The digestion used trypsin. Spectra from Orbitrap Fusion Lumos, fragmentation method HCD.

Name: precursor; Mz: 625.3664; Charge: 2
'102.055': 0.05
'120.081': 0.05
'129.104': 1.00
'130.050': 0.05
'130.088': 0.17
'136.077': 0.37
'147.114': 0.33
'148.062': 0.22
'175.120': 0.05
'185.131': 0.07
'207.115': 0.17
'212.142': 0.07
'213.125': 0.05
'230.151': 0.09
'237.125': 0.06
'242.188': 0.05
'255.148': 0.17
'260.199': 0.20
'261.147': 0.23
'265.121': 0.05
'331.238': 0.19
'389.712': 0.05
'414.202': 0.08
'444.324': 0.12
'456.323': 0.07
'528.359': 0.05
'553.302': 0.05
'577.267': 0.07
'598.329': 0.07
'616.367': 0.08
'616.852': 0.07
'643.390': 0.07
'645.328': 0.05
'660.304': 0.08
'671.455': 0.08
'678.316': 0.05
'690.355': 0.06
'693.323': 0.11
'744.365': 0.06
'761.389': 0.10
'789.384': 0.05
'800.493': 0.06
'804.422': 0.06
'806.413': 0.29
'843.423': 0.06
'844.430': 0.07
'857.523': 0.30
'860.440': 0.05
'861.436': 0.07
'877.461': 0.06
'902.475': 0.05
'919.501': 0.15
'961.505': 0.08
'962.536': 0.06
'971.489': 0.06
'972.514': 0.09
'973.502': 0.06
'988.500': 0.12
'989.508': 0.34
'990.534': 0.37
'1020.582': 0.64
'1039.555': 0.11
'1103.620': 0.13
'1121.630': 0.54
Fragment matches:
y1-H2O 129.104
y9 1020.582
y10 1121.630
b9 990.534
immonium Y 136.077
y1 147.114
y8 857.523
b7 806.413
y2 260.199
y3 331.238
y1-NH3 130.088
b8 919.501
b10 1103.620
y4 444.324
b6 693.323
b9-H2O 972.514
b2 230.151
p-H2O 2+ 616.367
internal-GENL 414.202
y6 671.455
p-NH3 2+ 616.852
b2-H2O 212.142
internal-LA 185.131
b9-NH3 973.502
internal-TY-CO 237.125
y7 800.493
a9 962.536
b8-NH3 902.475
b7-NH3 789.384
internal-TY 265.121
y2-H2O 242.188
immonium E 102.055
b2-NH3 213.125
What it could be:
* KTYGENLLAIK	almost certain
Mods: none
Formula: C57H96N14O17
Precursor mass error: +8.4 ppm
Matched intensity: 68%
Backbone bonds with an ion: 10 of 10
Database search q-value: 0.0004
Order not shown by the fragments: none